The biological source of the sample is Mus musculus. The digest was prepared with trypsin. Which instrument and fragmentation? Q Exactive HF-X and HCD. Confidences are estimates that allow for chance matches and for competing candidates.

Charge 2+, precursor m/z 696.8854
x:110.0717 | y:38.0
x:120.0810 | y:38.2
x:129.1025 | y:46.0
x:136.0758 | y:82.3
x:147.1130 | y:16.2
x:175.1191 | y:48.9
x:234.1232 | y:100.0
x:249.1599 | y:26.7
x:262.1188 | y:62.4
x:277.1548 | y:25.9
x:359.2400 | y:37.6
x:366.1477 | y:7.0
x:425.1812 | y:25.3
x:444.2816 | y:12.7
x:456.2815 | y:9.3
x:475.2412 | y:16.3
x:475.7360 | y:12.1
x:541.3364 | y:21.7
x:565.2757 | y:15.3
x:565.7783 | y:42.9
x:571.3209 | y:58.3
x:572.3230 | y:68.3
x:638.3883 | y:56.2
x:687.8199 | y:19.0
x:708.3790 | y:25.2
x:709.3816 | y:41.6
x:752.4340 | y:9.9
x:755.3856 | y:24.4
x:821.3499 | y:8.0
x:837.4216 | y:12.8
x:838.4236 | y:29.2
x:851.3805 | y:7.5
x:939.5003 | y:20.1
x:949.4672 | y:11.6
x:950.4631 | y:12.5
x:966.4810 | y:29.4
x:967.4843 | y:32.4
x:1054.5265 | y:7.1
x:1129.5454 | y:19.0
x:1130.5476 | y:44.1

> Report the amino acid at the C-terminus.
Lysine [K].

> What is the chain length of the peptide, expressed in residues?
12 residues long.

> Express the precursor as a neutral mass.
That works out to 1391.756 Da: (m/z − 1.00728) × 2.

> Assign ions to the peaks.
147.1130 [y1+ +K], 444.2816 [y4+ +PLS], 541.3364 [y5+ +P], 638.3883 [y6+ +P], 752.4340 [y7+ +N], 277.1548 [b2+ +LY], 755.3856 [b6+], 129.1025 [y1-H2O+], 249.1599 [a2+], 110.0717 [Imm-H], 136.0758 [Imm-Y]

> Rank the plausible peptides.
1. LYINHNPPPLSK (confidence 99%)
Apparently also in the isolation window: NFYQEHPDLAR (2+, m/z 695.33): 175.1191 [y1+], 262.1188 [b2+], 359.2400 [y3+], 425.1812 [b3+], 571.3209 [y5+], 708.3790 [y6+], 837.4216 [y7+]